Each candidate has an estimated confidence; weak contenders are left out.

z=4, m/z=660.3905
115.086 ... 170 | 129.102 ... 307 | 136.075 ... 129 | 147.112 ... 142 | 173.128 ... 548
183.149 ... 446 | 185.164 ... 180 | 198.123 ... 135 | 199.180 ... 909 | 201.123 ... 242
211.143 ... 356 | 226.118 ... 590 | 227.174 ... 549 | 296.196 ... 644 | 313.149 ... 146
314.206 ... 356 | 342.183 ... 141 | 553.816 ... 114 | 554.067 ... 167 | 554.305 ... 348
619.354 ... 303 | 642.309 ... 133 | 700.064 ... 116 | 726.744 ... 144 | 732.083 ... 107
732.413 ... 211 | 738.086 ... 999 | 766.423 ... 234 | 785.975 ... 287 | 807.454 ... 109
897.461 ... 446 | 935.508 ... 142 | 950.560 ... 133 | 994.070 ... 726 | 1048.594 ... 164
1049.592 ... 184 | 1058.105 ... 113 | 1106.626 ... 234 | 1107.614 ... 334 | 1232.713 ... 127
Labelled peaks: y1 +K = 147.11, y6 = 807.45, y7 +Q = 935.51, y8 +I = 1048.59, y10 +AI = 1232.71, y13²⁺ +PLK = 785.98, y16²⁺ +SLE = 950.56, y17²⁺ +S = 994.07, y18²⁺ +Q = 1058.11, y19²⁺ +P = 1106.63, y19³⁺ = 738.09, b2 +IL = 227.17, b3 +S = 314.21, y1-H2O = 129.10, y18-NH3²⁺ = 1049.59, b3-H2O = 296.20, a2 = 199.18, internal LS-CO = 173.13, internal IP-CO = 183.15, internal PQ-CO = 198.12, internal LS = 201.12, internal IP = 211.14, internal PQ = 226.12, internal PQS = 313.15, internal LPM = 342.18, internal PQSSLE = 642.31, immonium Y = 136.08
Top hit: ILSIPQSSLEPLKAIIQYRLPMK 99%
Modifications: none | Elemental formula: C122H208N30O32S | Calculated mass: 2637.5292 Da | Share of listed intensity explained: 76% | Bond coverage: 12 of 22 | Protein: Long-chain-fatty-acid--CoA ligase ACSBG2 (ACSBG2, Q5FVE4) | Species: Homo sapiens | Observed mass: 2637.533 Da | Order not shown by the fragments: S8-E10, P11-K13, A14-I15, Y18-M22

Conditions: The specimen is from Homo sapiens. Recorded for this sample: material: ejaculated spermatozoa. Protein cleavage by trypsin. Which fragmentation method? HCD.